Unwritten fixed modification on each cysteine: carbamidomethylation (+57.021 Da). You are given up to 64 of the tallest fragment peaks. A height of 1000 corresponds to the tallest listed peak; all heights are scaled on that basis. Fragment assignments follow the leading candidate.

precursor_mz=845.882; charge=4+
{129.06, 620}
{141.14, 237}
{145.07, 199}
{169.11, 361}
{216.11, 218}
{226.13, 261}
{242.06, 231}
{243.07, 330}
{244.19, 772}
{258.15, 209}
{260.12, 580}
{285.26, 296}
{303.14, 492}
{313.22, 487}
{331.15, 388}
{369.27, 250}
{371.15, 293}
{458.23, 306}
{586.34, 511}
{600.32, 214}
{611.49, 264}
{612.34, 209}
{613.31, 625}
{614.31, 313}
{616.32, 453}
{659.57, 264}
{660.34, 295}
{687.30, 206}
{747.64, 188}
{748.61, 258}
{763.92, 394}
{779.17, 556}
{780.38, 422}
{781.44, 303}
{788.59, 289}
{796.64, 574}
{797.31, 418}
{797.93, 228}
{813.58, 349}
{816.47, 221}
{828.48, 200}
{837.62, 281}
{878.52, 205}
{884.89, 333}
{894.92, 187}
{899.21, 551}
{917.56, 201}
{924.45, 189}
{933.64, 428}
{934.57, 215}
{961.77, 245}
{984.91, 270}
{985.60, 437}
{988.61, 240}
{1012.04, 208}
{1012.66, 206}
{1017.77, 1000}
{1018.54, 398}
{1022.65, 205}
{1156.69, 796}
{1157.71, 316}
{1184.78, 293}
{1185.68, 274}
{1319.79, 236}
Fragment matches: 244.19 y(2); 616.32 y(6); 816.47 y(8); 917.56 y(9); 988.61 y(10); 1156.69 y(12); 884.89 y(17)++; 933.64 y(18)++; 1184.78 y(24)++; 961.77 y(29)+++; 1017.77 y(31)+++; 260.12 b(3); 331.15 b(4); 586.34 b(7); 1022.65 b(22)++; 129.06 y(1)-H2O; 226.13 y(2)-H2O; 924.45 y(18)-H2O++; 242.06 b(3)-H2O; 687.30 y(7) or b(15)++; 797.93 y(15)++ or b(18)-H2O++; 1157.71 y(12) isotope
Peptide candidates:
1. SDGAPASDSKPGSSEAAPSSKET(ph)PAATEAPSSTPK (0.85)
2. SDGAPASDSKPGSSEAAPSS(ph)KETPAATEAPSSTPK (0.05)
Modifications: phosphorylation on T23
Formula: C135H219N38O61P
Calculated mass: 3379.4940 Da
Bonds covered: 14 of 34
Protein match: Brain acid soluble protein 1 (BASP1, P80723)
Protein's organism: Homo sapiens
Precursor neutral mass: 3379.499 Da

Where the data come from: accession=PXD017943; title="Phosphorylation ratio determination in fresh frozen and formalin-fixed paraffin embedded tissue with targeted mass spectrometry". Source organism: Homo sapiens. The sample: material: fresh frozen brain tissue; clinical group: normal brain. Instrument for these spectra: Orbitrap Fusion Lumos. Fragment masses are of low resolution, good to about 0.5 m/z.